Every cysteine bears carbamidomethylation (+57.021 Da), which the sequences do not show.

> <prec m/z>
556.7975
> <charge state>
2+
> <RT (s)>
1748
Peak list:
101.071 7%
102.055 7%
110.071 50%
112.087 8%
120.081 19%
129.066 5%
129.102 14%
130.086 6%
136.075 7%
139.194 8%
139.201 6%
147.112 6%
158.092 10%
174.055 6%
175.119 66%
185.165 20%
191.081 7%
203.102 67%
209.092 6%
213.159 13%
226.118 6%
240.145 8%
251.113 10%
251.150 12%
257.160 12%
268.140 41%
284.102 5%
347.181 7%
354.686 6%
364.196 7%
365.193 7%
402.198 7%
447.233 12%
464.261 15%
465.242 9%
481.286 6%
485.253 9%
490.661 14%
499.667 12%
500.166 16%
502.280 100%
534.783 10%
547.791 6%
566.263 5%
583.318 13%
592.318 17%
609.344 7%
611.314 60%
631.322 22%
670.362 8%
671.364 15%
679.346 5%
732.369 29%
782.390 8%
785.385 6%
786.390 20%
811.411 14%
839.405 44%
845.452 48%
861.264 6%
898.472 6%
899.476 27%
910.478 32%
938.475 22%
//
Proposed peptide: [-17.0265]-QRLTEPMVR
Confidence in the match: confident, 99%
Modified residues: cyclisation to pyroglutamate on the N-terminus; Chemical formula: C47H81N15O14S; Mass error: -0.3 ppm; Share of listed intensity explained: 55%; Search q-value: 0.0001; Residues whose order the peaks leave open: Q1-R2
Marked peaks:
y1 +R 175.12
y4 +PMV 502.28
y5 +E 631.32
y6 +T 732.37
y7 +L 845.45
b2 +[-17.0265]-QR 268.14
b5 +LTE 611.31
b6 2+ +P 354.69
b7 +M 839.41
b8 +V 938.48
y1-NH3 158.09
y2-NH3 257.16
y4-NH3 485.25
b2-NH3 251.11
b3-NH3 364.20
b4-H2O 464.26
b4-NH3 465.24
a2 240.15
a5 583.32
a7 811.41
a8 910.48
precursor-H2O 2+ 547.79
immonium Q 101.07
immonium E 102.06
immonium R-NH3 112.09

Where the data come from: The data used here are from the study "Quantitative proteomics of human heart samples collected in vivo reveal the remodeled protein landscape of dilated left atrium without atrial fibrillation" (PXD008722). Species of origin: Homo sapiens. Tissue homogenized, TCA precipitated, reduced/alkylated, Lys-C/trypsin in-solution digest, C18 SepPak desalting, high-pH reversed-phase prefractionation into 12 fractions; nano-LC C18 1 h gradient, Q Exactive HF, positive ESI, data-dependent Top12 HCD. Sample details: material: right atrium biopsy; clinical group: mitral valve regurgitation; fraction: 4. Peptides were produced with trypsin as the protease. The spectra were recorded with HCD fragmentation.